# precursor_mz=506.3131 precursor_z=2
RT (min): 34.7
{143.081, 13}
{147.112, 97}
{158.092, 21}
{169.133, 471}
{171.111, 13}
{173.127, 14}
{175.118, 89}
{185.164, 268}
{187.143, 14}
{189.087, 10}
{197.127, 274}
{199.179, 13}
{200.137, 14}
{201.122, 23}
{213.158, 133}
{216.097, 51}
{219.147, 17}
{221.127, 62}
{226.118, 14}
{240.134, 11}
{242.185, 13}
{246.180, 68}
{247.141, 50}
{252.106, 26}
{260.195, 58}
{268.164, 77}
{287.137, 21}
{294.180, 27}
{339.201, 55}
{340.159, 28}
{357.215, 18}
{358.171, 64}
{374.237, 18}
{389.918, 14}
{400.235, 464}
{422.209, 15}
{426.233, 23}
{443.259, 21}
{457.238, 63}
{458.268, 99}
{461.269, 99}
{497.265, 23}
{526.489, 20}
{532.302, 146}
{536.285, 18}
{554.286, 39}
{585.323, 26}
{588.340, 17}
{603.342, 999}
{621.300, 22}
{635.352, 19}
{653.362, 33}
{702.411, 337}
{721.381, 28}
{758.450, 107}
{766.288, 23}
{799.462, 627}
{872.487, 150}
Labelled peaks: 603.342 -> y6 | 799.462 -> y8 | 169.133 -> int VP-CO | 400.235 -> y8++ | 702.411 -> y7 | 197.127 -> int VP | 185.164 -> a2 | 532.302 -> y5 | 213.158 -> b2 | 461.269 -> y4 | 147.112 -> y1 | 268.164 -> int PVA | 246.180 -> y2 | 358.171 -> int AASQ | 339.201 -> int PVAA | 216.097 -> int SQ | 554.286 -> int PVAASQ | 426.233 -> int PVAAS | 443.259 -> y4-H2O | 357.215 -> y3-NH3 | 374.237 -> y3 | 143.081 -> int AA | 171.111 -> int VA
Peptide candidates:
1) IVPVAASQVK | almost certain
Modified residues: none; Molecular formula: C46H82N12O13; Precursor mass error: -0.8 ppm; Matched intensity: 78%; Backbone bonds with an ion: 8 of 9; Stretches of unproven order: I1-V2
Likely also present: HNGLSLVGGR/2 at m/z 505.28, with 175.118 -> y1 | 252.106 -> b2 | 422.209 -> b4 | 588.340 -> y6 | 758.450 -> y8 | 872.487 -> y9

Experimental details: Source species: Arabidopsis thaliana. Protein cleavage by trypsin.